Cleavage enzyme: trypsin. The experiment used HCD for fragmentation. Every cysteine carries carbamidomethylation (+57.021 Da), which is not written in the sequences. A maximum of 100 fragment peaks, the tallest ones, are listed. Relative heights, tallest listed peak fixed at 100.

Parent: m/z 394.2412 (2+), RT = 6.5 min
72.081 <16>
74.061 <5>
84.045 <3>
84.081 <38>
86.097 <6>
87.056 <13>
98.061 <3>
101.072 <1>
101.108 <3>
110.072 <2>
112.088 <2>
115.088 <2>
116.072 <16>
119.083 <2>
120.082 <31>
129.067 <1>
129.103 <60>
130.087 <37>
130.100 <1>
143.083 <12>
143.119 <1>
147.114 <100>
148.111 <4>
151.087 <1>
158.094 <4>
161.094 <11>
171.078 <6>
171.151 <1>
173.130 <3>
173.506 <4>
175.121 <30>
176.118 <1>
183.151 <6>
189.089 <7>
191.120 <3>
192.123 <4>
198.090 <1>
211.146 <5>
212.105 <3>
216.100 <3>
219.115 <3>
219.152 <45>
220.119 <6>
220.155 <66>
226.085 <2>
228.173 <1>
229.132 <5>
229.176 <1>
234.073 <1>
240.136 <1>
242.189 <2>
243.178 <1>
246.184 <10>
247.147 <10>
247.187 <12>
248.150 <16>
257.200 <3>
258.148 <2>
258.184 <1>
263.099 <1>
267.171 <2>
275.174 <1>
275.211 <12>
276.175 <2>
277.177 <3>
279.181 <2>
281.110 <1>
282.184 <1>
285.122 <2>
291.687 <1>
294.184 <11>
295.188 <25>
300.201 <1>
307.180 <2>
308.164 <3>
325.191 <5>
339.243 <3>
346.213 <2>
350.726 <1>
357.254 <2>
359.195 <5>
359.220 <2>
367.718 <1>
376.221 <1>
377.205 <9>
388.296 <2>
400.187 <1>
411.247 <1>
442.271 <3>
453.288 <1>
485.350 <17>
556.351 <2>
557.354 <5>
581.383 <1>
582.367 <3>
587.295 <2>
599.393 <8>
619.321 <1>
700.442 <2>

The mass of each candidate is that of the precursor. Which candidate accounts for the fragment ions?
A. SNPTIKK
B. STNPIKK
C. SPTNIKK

B, peptide STNPIKK.

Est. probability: 99%
Ions assigned: immonium T (74.061); immonium K-NH3 (84.081); immonium L/I (86.097); immonium N (87.056); immonium K (101.108); y1-H2O (129.103); y1-NH3 (130.087); y1 (147.114); a2 (161.094); b2-H2O (171.078); b2 (189.089); y4 2+ (243.178); y2-H2O (257.200); y2-NH3 (258.184); y2 (275.211); b3-H2O (285.122); y5-NH3 2+ (291.687); y5 2+ (300.201); internal-NPI (325.191); internal-PIK (339.243); y6 2+ (350.726); y3 (388.296); b4 (400.187); internal-NPIK (453.288); y4 (485.350); y5-NH3 (582.367); y5 (599.393); y6 (700.442)